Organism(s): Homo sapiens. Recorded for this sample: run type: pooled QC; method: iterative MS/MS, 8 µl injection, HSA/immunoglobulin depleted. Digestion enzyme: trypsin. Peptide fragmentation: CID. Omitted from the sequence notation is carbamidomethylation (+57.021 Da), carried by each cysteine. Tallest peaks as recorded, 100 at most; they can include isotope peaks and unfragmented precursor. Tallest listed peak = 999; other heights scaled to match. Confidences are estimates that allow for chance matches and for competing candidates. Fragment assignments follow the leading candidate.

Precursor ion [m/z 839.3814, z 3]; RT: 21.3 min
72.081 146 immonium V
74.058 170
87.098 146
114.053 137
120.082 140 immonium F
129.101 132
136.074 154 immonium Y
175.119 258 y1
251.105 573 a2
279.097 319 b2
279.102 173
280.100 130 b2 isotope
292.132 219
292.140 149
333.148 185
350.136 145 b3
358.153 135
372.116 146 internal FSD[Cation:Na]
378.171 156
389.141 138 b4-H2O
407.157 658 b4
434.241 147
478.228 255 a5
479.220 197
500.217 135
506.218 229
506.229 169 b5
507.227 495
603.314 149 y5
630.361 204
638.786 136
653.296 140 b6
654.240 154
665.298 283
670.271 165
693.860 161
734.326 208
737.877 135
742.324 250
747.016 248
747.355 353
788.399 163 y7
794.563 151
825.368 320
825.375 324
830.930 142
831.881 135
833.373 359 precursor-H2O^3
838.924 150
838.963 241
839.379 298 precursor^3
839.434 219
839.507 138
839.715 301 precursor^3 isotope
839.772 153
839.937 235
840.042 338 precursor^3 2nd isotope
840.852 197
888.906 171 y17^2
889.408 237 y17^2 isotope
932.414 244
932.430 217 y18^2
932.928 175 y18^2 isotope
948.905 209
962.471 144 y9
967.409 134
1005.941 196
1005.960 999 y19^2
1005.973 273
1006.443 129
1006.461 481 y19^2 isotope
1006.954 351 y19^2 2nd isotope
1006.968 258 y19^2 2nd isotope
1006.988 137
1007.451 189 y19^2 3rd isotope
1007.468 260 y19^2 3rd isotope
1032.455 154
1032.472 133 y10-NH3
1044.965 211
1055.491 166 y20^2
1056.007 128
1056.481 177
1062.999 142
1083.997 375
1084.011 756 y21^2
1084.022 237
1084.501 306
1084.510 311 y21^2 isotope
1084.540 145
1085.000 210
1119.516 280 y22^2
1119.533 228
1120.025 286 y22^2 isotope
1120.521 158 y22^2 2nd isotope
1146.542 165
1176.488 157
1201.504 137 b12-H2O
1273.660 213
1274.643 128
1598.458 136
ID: DYAGVFSDAGLTFTSSSGQQTAQR, carrying a sodium ion in place of a proton (+21.982 Da) at an undetermined site (prob. 0.40); something unlisted (prob. 0.60)
Precursor neutral mass: 2515.122 Da